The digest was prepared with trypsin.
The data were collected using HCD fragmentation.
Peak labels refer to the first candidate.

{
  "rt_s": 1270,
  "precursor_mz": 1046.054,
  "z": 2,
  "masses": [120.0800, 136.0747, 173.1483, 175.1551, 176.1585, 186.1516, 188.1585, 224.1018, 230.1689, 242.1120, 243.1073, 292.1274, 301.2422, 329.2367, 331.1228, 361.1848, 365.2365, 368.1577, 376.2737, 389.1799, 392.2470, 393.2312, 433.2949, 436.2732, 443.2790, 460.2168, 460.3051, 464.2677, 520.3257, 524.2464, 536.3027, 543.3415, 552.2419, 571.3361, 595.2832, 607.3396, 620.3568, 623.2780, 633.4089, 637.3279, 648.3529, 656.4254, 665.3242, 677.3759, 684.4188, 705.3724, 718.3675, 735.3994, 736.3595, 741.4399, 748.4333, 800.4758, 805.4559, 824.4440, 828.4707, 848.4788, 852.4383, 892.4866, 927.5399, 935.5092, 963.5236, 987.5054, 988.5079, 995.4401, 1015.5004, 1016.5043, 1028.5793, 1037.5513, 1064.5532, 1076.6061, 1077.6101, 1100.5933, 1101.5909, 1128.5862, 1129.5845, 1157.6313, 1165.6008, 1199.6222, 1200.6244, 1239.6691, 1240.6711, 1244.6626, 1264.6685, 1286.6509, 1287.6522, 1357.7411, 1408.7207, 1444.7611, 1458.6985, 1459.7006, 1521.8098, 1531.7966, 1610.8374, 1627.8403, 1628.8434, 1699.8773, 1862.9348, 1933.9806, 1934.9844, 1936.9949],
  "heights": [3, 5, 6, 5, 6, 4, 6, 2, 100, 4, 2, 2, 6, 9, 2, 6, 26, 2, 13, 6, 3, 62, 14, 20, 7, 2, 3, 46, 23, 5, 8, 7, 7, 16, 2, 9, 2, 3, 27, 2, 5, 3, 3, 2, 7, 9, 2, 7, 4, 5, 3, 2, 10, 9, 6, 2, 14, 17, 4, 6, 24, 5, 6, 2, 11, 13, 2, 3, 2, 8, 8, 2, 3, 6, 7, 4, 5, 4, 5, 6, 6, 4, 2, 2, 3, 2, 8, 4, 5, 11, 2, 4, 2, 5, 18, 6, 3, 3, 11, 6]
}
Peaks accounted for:
120.08 → imm(F)
136.07 → imm(Y)
224.10 → internal PSG-18
230.17 → tag ion
242.11 → internal PSG
292.13 → internal SGF
331.12 → internal ASGD
365.24 → a1
368.16 → internal GFY
376.27 → y1
389.18 → internal PSGF
393.23 → b1
433.29 → y2
436.27 → a2
464.27 → b2
520.33 → y3
552.24 → internal PSGFY
620.36 → a4
633.41 → y4
648.35 → b4
665.32 → internal PSGFYI
677.38 → a5
705.37 → b5
748.43 → y5
805.46 → y6
824.44 → a6
852.44 → b6
892.49 → y7
963.52 → y8
987.51 → a7
988.51 → a7+i
1015.50 → b7
1016.50 → b7+i
1076.61 → y9
1077.61 → y9+i
1100.59 → a8
1128.59 → b8
1129.58 → b8+i
1199.62 → b9
1200.62 → b9+i
1239.67 → y10
1240.67 → y10+i
1286.65 → b10
1287.65 → b10+i
1458.70 → b12
1627.84 → y14
Best candidate: (+229.16)-YAPSGFYIASGDISGK(+229.16)
How sure: high, 99%
Modified residues: a TMT 6/10/11-plex tag on the N-terminus and a TMT 6/10/11-plex tag on K16; Chemical formula: C91[13C]8H149N19[15N]2O28; Calculated monoisotopic mass: 2090.1090 Da; Observed mass: 2090.093 Da; Residues whose order the peaks leave open: P3-S4
Another precursor seems to contribute: (+229.16)-VNQIGSVTESLQAC(+57.02)K(+229.16) (2+), giving b2 443.28, y2 536.30, b3 571.34, y3 607.34, b4 684.42, y4 735.40, b5 741.44, b6 828.47, y5 848.48, b7 927.54, y6 935.51, b8 1028.58, y7 1064.55, b9 1157.63, y8 1165.60, b10 1244.66, y9 1264.67, b11 1357.74, y11 1408.72, y12 1521.81